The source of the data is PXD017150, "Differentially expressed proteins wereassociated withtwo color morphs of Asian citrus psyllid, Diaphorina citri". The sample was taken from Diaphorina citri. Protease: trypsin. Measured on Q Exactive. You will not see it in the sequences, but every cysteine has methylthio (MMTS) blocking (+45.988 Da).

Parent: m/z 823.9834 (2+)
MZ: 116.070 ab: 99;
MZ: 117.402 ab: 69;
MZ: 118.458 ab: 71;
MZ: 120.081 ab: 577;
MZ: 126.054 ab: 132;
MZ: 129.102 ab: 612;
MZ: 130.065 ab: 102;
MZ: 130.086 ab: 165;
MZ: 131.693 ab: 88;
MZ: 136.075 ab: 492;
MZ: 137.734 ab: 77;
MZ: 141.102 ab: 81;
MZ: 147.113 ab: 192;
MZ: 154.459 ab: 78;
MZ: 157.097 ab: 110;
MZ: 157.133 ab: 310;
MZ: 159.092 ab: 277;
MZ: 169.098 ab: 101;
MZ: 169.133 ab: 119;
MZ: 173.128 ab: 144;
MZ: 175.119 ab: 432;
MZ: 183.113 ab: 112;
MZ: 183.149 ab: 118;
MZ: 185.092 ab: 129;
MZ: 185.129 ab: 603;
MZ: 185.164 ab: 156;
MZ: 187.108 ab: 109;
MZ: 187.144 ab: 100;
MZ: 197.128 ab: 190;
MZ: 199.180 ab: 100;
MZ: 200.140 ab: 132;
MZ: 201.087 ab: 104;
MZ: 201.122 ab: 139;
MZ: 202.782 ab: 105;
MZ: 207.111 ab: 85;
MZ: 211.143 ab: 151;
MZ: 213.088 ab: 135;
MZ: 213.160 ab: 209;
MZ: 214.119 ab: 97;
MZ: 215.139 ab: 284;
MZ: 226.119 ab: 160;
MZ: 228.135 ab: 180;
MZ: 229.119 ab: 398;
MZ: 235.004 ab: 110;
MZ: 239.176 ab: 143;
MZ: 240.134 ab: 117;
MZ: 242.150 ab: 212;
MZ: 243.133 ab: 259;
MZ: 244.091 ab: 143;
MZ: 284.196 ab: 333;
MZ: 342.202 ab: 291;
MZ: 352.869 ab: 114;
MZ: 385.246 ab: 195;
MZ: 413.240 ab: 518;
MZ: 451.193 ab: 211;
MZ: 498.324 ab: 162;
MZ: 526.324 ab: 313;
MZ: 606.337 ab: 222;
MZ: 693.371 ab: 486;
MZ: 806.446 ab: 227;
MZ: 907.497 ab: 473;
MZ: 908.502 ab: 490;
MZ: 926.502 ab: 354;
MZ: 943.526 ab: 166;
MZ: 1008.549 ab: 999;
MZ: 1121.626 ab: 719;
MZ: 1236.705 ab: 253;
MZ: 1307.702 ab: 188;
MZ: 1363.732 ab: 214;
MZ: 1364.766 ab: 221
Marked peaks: 120.081 is imm. F, 157.133 is a(2)+, 175.119 is y(1)+, 185.129 is b(2)+, 284.196 is b(3)+, 342.202 is internal-LVE, 385.246 is a(4)+, 413.240 is b(4)+, 526.324 is b(5)+, 606.337 is y(5)+, 693.371 is y(6)+, 806.446 is y(7)+, 907.497 is y(8)+, 908.502 is y(8)+ M+1, 1008.549 is y(9)+, 1121.626 is y(10)+
ID: ALVEILTTLSNFGIR 90%
Chemical formula: C75H127N19O22 | Error: +7.2 ppm | Share of listed intensity explained: 44% | Bond coverage: 10 of 14 | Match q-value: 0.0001 | Species: Diaphorina citri | Order not fixed by the main ion series: A1-L2, N11-I14